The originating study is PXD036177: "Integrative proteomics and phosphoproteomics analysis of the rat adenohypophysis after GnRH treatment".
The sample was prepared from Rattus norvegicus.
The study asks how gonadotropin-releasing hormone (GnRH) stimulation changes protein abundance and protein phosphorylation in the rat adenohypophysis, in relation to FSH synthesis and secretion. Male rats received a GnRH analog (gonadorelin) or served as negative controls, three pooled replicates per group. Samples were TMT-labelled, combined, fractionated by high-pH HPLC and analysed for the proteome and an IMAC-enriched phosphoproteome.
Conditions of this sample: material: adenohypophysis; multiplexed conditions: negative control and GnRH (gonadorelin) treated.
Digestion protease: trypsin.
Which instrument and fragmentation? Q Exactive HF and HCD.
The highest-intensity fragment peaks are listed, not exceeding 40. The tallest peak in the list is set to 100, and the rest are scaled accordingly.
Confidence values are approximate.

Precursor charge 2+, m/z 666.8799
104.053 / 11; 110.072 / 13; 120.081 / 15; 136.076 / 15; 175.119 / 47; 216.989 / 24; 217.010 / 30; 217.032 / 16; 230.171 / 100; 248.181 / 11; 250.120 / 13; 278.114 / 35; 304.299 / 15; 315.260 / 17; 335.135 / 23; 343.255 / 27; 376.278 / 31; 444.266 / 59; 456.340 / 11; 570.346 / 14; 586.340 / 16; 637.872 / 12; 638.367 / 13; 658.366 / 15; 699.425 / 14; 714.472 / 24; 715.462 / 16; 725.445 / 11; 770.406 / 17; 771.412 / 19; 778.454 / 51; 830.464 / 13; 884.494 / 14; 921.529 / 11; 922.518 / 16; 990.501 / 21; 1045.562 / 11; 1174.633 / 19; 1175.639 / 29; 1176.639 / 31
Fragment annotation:
ion	m/z
imm. M	104.053
y1	175.119
whole tag	230.171
a1	315.260
b1	343.255
b3	586.340
prec-NH3++	658.366
b4	699.425
b5	830.464
y8	990.501
b7	1045.562
Best candidate: (+229.16)-LNELMSQIR, 0.99
PTMs: a TMT 6/10/11-plex tag on the N-terminus
Chemical formula: C54[13C]4H102N15[15N]O17S
Monoisotopic mass: 1331.7434 Da
Precursor error: +1.4 ppm
Intensity explained: 32%
Bonds covered: 6 of 8
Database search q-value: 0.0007
Taxon: Rattus norvegicus
Neutral mass: 1331.745 Da
Order taken from the database: N2-E3, S6-Q7